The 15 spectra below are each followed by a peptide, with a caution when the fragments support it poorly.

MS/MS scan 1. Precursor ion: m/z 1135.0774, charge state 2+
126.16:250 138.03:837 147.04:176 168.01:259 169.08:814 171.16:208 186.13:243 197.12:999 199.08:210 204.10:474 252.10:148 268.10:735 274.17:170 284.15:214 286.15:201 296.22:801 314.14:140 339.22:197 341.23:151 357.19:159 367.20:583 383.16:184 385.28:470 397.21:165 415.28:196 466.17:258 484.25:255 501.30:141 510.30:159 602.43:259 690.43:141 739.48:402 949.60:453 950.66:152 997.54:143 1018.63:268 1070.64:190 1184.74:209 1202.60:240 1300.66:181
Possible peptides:
- TSPVVAPTSEPSS[+79.9663]PLHTQLLK | 0.90
- TSPVVAPTSEPS[+79.9663]SPLHTQLLK | 0.05
Molecular formula: C97H162N25O35P
Matched intensity: 41%
Backbone bonds with an ion: 9 of 20
Measured neutral mass: 2268.140 Da
Order taken from the database: T1-P3, A6-E10, P11-S13, P14-L15, Q18-L20
Assignments, taking the likeliest candidate:
- y1, 147.04
- y4, 501.30
- y5, 602.43
- y6, 739.48
- y8, 949.60
- y11, 1300.66
- b3, 286.15
- b4, 385.28
- b5, 484.25
- y9-H3PO4, 1018.63
- y11-H3PO4, 1202.60
- b2-H2O, 171.16
- b3-H2O, 268.10
- b4-H2O, 367.20
- b5-H2O, 466.17
- a4, 357.19
- y8 13C, 950.66

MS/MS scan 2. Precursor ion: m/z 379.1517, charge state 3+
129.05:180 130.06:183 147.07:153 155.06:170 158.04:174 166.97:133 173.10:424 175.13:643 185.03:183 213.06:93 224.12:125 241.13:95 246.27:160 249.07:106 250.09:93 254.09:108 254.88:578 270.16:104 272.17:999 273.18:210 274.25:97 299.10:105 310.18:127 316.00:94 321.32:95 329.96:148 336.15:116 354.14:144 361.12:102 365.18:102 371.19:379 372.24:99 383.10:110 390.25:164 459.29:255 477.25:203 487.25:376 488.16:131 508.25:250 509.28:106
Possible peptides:
- ES[+79.9663]DSEHVPR | 0.70
- ESDS[+79.9663]EHVPR | 0.25
Measured neutral mass: 1134.433 Da
Assignments, taking the likeliest candidate:
- y1, 175.13
- y2, 272.17
- y3, 371.19
- y4, 508.25
- y4²⁺, 254.88
- b6²⁺, 383.10
- y3 13C, 372.24
- y4 13C, 509.28

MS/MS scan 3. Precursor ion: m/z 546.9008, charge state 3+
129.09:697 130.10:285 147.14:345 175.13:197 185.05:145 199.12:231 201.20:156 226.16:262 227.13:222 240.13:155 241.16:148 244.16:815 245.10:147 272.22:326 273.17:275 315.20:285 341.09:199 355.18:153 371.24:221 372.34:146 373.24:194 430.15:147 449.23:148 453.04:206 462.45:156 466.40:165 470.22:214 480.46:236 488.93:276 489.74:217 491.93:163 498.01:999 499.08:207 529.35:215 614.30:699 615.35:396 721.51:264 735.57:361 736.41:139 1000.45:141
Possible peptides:
- VS[+79.9663]ENEEEKPSDAPK | 0.98
Molecular formula: C64H104N17O31P
Matched intensity: 35%
Backbone bonds with an ion: 7 of 13
Measured neutral mass: 1637.681 Da
Order taken from the database: V1-E5, P9-S10
Assignments:
- y1, 147.14
- y2, 244.16
- y3, 315.20
- y4, 430.15
- y6, 614.30
- y9, 1000.45
- b7²⁺, 449.23
- y1-H2O, 129.09
- y2-H2O, 226.16
- y13-H3PO4²⁺, 721.51

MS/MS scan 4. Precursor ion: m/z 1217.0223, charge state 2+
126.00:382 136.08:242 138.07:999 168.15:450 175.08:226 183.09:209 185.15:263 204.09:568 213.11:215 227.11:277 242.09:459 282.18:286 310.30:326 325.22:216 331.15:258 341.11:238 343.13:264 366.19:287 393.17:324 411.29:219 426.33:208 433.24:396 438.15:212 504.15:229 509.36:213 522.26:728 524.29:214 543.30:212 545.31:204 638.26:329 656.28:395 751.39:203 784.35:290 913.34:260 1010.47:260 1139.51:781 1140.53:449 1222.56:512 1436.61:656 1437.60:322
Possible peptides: unassigned
Measured neutral mass: 2432.030 Da

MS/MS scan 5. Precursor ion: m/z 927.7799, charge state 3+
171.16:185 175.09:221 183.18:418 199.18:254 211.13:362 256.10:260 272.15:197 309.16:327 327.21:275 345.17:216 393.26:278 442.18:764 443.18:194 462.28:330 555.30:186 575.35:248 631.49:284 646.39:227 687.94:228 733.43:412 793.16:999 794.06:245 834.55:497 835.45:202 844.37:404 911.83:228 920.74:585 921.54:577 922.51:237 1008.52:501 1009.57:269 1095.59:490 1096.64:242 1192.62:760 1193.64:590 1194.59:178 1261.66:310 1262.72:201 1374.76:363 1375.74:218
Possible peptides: unidentified
Measured neutral mass: 2780.318 Da

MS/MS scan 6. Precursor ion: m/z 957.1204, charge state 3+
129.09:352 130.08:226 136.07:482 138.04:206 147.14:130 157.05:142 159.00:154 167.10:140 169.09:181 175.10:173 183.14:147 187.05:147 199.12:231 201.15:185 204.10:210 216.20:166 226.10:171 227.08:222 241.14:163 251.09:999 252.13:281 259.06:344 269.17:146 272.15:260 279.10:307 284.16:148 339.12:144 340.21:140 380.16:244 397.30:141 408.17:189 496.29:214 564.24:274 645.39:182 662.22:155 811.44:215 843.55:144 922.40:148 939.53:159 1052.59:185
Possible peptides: no confident match
Measured neutral mass: 2868.339 Da

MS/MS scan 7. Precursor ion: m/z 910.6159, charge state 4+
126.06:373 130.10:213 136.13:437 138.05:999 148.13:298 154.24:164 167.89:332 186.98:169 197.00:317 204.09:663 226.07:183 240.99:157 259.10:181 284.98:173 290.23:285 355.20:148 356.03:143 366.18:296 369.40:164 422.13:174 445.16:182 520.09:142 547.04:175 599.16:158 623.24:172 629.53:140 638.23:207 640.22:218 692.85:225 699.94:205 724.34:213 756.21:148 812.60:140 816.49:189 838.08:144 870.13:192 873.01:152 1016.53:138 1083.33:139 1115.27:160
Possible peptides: no peptide assigned
Measured neutral mass: 3638.434 Da

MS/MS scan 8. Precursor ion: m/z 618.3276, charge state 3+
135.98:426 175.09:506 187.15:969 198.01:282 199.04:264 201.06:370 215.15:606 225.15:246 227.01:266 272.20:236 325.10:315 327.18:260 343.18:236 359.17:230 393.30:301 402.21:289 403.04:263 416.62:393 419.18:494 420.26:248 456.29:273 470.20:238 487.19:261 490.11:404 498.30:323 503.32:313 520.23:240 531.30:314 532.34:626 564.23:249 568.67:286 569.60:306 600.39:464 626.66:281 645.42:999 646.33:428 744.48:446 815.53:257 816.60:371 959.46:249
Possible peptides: none found
Measured neutral mass: 1851.961 Da

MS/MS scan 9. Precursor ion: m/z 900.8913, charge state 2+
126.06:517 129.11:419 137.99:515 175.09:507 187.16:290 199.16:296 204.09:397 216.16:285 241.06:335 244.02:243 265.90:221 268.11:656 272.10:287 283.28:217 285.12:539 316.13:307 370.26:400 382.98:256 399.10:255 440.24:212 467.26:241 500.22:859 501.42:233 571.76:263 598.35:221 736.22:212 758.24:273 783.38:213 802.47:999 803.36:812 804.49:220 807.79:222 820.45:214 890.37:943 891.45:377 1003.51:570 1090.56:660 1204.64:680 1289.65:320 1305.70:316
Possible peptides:
- SQS[+79.9663]LTNSLSTSDTSHR | 0.85
- S[+79.9663]QSLTNSLSTSDTSHR | 0.05
- SQSLT[+79.9663]NSLSTSDTSHR | 0.05
Molecular formula: C67H114N23O33P
Matched intensity: 44%
Backbone bonds with an ion: 10 of 15
Measured neutral mass: 1799.768 Da
Order taken from the database: S1-Q2, S9-D12, S14-H15
Assignments, taking the likeliest candidate:
- y1, 175.09
- y3, 399.10
- y4, 500.22
- y8, 890.37
- y9, 1003.51
- y10, 1090.56
- y11, 1204.64
- y12, 1305.70
- b2, 216.16
- b3, 382.98
- y5-NH3, 598.35
- b2-NH3, 199.16
- b3-H3PO4, 285.12
- y4 13C, 501.42
- y8 13C, 891.45

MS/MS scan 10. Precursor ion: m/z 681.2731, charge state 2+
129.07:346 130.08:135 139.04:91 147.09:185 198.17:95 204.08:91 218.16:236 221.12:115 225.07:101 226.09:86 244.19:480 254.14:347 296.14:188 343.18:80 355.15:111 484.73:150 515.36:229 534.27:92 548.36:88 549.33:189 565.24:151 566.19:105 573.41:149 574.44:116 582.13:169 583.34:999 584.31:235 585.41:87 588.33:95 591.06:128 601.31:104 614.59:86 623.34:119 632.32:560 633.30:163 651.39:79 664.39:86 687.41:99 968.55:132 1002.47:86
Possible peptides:
- S[+79.9663]PSEAKS[+79.9663]PAEAK | 0.95
Molecular formula: C50H86N14O26P2
Matched intensity: 30%
Backbone bonds with an ion: 3 of 11
Measured neutral mass: 1360.532 Da
Order taken from the database: S1-S7, P8-E10
Assignments:
- y1, 147.09
- y2, 218.16
- y5, 515.36
- y1-H2O, 129.07
- b3-H3PO4, 254.14
- b5-H2O, 534.27
- b6-H3PO4, 582.13
- prec-H3PO4²⁺, 632.32

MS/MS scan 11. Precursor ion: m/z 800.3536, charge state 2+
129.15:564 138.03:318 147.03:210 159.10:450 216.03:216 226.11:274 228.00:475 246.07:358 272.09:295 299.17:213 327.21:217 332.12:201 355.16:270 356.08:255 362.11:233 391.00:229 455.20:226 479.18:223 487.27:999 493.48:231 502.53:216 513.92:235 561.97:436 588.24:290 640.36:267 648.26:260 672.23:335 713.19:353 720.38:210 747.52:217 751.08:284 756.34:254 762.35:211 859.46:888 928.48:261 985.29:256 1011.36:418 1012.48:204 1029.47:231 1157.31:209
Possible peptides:
- TGSVQTS[+79.9663]PSSTPGTGR | 0.98
Molecular formula: C60H103N20O29P
Matched intensity: 38%
Backbone bonds with an ion: 7 of 15
Measured neutral mass: 1598.693 Da
Order taken from the database: T1-G2, V4-T6, P12-R16
Assignments:
- y5, 487.27
- y6, 588.24
- y8, 762.35
- y9, 859.46
- y10²⁺, 513.92
- b2, 159.10
- b3, 246.07
- y10-H3PO4, 928.48
- y11-H3PO4, 1029.47
- y14-H3PO4²⁺, 672.23
- b4-H2O, 327.21
- b5-H2O, 455.20

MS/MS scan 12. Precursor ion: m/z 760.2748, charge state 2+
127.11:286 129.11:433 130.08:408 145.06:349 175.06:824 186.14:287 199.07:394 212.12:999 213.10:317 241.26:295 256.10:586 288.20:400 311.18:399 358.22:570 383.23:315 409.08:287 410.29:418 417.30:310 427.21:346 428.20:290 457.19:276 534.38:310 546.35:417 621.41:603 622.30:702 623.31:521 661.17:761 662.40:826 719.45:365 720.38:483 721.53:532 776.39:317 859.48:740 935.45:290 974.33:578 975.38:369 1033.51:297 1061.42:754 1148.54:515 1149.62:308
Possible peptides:
- GSESSDT[+79.9663]DDEELR | 0.45
- GSESS[+79.9663]DTDDEELR | 0.40
- GSES[+79.9663]SDTDDEELR | 0.10
Measured neutral mass: 1518.535 Da
Assignments, taking the likeliest candidate:
- y1, 175.06
- y2, 288.20
- y3, 417.30
- y4, 546.35
- y5, 661.17
- y6, 776.39
- b2, 145.06
- y9-H3PO4, 1061.42
- y10-H3PO4, 1148.54
- b2-H2O, 127.11
- b3-H2O, 256.10
- y7-H3PO4 or b8, 859.48
- b9 or y8-H3PO4, 974.33
- y10-H3PO4 13C, 1149.62

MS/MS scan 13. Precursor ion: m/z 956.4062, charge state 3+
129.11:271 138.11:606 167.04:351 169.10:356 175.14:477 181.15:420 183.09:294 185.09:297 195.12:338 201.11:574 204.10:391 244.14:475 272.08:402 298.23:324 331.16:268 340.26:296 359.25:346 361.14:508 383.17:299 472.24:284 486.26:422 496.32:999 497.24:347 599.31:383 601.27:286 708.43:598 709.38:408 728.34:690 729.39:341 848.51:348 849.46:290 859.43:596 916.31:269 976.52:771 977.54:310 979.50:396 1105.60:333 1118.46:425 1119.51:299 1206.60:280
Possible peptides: no peptide assigned
Measured neutral mass: 2866.197 Da

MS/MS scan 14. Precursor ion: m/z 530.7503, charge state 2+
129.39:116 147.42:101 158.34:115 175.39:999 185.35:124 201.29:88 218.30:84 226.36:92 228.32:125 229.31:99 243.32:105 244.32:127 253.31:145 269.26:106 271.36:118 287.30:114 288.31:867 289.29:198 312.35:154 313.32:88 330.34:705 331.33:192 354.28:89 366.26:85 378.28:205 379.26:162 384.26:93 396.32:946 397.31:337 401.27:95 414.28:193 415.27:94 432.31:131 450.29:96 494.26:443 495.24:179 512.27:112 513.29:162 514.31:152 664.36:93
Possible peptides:
- [+42.0106]-NPSKS[+79.9663]HLR | 0.60
- [+42.0106]-NPS[+79.9663]KSHLR | 0.40
Measured neutral mass: 1059.486 Da
Assignments, taking the likeliest candidate:
- y1, 175.39
- y2, 288.31
- y4-H3PO4, 494.26
- y4-H3PO4 13C, 495.24

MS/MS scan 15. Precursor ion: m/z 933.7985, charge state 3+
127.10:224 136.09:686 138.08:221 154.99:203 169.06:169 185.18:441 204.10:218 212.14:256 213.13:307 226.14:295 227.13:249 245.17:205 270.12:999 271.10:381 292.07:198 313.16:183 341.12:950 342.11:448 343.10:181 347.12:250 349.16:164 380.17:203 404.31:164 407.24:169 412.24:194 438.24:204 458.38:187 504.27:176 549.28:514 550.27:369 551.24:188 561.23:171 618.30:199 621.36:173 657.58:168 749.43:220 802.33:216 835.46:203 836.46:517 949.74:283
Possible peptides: not identified
Measured neutral mass: 2798.374 Da

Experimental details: Species of origin: Mus musculus. The instrument in this experiment was Orbitrap Fusion Lumos. Fragment m/z values are accurate only to about 0.5.